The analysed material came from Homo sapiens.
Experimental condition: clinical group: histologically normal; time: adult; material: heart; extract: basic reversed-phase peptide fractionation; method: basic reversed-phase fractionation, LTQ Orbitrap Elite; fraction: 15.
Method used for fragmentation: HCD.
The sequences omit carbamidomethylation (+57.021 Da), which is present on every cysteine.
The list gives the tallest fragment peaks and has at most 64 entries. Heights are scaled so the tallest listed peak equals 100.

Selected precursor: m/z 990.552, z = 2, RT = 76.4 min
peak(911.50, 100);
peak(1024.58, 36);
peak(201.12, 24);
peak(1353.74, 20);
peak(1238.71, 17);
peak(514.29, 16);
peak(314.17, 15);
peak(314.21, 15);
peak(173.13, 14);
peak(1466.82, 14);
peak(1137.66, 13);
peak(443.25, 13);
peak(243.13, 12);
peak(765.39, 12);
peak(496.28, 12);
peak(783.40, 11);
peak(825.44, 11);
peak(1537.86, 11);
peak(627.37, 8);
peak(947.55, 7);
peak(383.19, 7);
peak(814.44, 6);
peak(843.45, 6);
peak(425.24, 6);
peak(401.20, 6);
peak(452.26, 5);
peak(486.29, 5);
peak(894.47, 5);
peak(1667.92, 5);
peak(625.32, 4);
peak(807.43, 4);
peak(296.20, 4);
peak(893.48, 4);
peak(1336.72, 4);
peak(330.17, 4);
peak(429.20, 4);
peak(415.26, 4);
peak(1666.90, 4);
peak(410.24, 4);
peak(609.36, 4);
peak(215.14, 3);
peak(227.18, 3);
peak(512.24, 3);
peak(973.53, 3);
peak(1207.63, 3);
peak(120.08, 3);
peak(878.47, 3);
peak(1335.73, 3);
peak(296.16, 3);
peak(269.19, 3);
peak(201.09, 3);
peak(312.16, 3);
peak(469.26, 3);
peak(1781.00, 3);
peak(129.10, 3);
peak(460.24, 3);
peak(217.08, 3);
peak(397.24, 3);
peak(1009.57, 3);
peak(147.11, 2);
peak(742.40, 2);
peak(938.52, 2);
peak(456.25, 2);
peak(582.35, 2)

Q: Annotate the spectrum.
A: 147.11: y1 +K, 460.24: y4 +PTD, 814.44: y7 +PTR, 911.50: y8 +P, 1024.58: y9 +L, 1137.66: y10 +I, 1238.71: y11 +T, 1353.74: y12 +D, 1466.82: y13 +L, 1537.86: y14 +A, 1666.90: y15 +E, 201.12: b2 +SL, 314.21: b3 +L, 443.25: b4 +E, 514.29: b5 +A, 627.37: b6 +L, 742.40: b7 +D, 843.45: b8 +T, 129.10: y1-H2O, 893.48: y8-H2O, 894.47: y8-NH3, 1335.73: y12-H2O, 1336.72: y12-NH3, 296.20: b3-H2O, 425.24: b4-H2O, 496.28: b5-H2O, 609.36: b6-H2O, 825.44: b8-H2O, 938.52: b9-H2O, 173.13: a2, 415.26: a4, 486.29: a5, 201.09: internal EA, 215.14: internal TI, 217.08: internal DT, 227.18: internal LL, 243.13: internal LE, 296.16: internal PPT, 312.16: internal LDT-H2O, 314.17: internal LEA, 330.17: internal LDT, 401.20: internal ALDT, 429.20: internal EALD, 452.26: internal PPTR, 1667.92: y15 13C

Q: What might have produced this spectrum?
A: SLLEALDTILPPTRPTDK
Posterior probability: 0.99

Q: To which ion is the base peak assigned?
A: m/z 911.50, ion y8, the last 8 residues (PPTRPTDK), charge 1+.

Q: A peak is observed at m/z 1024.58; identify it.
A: m/z 1024.58 is identified as y9, representing the last 9 residues (LPPTRPTDK), charge 1+.